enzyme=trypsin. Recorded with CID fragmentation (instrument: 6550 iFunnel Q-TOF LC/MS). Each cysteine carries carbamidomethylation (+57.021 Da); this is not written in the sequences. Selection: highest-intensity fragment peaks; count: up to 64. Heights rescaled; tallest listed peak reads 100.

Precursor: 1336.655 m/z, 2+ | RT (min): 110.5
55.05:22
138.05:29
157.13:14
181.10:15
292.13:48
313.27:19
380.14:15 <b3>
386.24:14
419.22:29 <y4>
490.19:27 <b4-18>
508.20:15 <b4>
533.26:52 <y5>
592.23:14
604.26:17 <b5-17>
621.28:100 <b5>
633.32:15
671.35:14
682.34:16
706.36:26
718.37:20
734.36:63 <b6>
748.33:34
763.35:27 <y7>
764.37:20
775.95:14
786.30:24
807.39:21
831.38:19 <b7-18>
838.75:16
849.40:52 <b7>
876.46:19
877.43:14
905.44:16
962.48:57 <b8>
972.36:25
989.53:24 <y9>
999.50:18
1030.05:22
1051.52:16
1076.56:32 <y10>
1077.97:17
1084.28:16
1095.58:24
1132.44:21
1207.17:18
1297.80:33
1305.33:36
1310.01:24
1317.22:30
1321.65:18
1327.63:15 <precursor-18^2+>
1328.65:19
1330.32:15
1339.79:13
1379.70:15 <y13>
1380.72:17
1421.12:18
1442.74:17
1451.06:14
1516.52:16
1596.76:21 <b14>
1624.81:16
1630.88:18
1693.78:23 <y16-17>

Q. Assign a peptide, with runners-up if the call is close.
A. TDYQLIDISEDGFVSLLTENGNTK
Probability correct: 0.99

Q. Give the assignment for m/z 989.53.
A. The identity of the m/z 989.53 peak is y9: the last 9 residues (LLTENGNTK), charge 1+.

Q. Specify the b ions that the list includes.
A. b3, b4, b5, b6, b7, b8 and b14.

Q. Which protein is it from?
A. Eukaryotic translation initiation factor 5A (L484_009916, W9QBW6, Morus notabilis), residues 89 to 112 (not unique: other genes encoding it, 1).